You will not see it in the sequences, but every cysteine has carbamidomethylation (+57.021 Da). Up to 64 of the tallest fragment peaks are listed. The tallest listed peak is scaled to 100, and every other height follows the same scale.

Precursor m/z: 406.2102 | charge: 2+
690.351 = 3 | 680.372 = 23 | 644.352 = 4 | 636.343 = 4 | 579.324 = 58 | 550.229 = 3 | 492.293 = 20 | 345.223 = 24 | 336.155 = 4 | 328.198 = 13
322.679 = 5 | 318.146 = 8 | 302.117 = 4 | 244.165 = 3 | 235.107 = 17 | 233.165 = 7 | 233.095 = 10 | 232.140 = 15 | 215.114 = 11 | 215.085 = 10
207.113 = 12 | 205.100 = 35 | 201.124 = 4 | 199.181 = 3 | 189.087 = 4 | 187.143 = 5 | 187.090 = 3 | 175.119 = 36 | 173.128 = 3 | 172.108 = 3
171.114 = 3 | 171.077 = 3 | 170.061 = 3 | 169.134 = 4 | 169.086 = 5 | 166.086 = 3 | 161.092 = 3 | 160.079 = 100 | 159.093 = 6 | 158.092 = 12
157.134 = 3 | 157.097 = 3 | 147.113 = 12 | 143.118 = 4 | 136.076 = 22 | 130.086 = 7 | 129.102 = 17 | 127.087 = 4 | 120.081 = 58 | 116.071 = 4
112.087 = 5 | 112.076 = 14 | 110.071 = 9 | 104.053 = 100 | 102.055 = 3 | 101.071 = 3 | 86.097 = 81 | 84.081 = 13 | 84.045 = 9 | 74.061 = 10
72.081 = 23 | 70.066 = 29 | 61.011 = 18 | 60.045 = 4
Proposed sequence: MTSFLGR (99%)
Mods: none
Calculated mass: 810.4058 Da
Explained intensity: 62%
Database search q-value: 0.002
Neutral mass: 810.406 Da
Order taken from the database: none
Fragment annotation: 175.119 = y1 +R; 232.140 = y2 +G; 345.223 = y3 +L; 492.293 = y4 +F; 579.324 = y5 +S; 680.372 = y6 +T; 233.095 = b2 +MT; 158.092 = y1-NH3; 215.114 = y2-NH3; 328.198 = y3-NH3; 215.085 = b2-H2O; 302.117 = b3-H2O; 205.100 = a2; 143.118 = int(LG-CO); 161.092 = int(TS-CO); 171.077 = int(TS-H2O); 171.114 = int(LG); 189.087 = int(TS); 207.113 = int(SF-CO); 235.107 = int(SF); 318.146 = int(TSF-H2O); 336.155 = int(TSF); 60.045 = imm S; 74.061 = imm T; 86.097 = imm L/I; 104.053 = imm M; 112.087 = imm R-NH3; 120.081 = imm F

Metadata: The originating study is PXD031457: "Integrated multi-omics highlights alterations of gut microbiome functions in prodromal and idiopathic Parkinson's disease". Sample conditions: organism: human gut metagenome; material: feces. Proteolytic enzyme: trypsin. The instrument used was Q Exactive HF.